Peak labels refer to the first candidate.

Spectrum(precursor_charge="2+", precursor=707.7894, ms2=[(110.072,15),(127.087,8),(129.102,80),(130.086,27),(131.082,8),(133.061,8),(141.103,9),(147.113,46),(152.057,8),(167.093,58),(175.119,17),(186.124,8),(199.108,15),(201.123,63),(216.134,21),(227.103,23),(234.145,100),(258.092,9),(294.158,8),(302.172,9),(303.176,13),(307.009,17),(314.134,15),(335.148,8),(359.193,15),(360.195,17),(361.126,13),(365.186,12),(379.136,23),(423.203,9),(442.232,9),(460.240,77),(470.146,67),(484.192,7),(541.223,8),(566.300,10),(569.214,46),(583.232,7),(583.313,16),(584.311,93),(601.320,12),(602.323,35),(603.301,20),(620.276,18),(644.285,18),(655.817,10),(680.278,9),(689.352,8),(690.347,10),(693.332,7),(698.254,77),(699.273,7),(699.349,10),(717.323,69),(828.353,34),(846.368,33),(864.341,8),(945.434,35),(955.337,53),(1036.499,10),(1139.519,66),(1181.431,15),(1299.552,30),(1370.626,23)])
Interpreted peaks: 147.113 y1 +K, 234.145 y2 +S, 460.240 y4 +PE, 620.276 y5 +C[Carbamidomethyl], 717.323 y6 +P, 846.368 y7 +E, 945.434 y8 +V, 1139.519 y9 +H[Carbamidomethyl], 1299.552 y10 +C[Carbamidomethyl], 470.146 b3 +DC[Carbamidomethyl]H[Carbamidomethyl], 569.214 b4 +V, 698.254 b5 +E, 955.337 b7 +PC[Carbamidomethyl], 1181.431 b9 +PE, 129.102 y1-H2O, 130.086 y1-NH3, 216.134 y2-H2O, 442.232 y4-H2O, 828.353 y7-H2O, 541.223 a4, 699.273 p-NH3²⁺, 199.108 int. EP-CO, 227.103 int. EP, 258.092 int. PC[Carbamidomethyl], 294.158 int. H[Carbamidomethyl]V, 314.134 int. PES, 583.232 int. C[Carbamidomethyl]H[Carbamidomethyl]VE, 110.072 H immonium
Suggested sequence: DC[Carbamidomethyl]H[Carbamidomethyl]VEPC[Carbamidomethyl]PESK [70%]; [Carbamidomethyl]-DC[Carbamidomethyl]HVEPC[Carbamidomethyl]PESK [15%]; another sequence or form [15%]
The fragments leave the site open.
Source protein: ERO1-like protein beta (Ero1b, Q8R2E9)
Protein positions: 94-104
Species: Mus musculus
Measured neutral mass: 1413.564 Da

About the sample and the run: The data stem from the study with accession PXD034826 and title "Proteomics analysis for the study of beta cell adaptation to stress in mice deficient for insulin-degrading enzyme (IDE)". The sample material stems from Mus musculus. Conditions of this sample: strain: NOD; material: pancreatic islets. The digesting enzyme was trypsin. The instrument in this experiment was timsTOF. These are deconvoluted peaks, so an ion of higher charge, the precursor included, can appear at its 1+ m/z.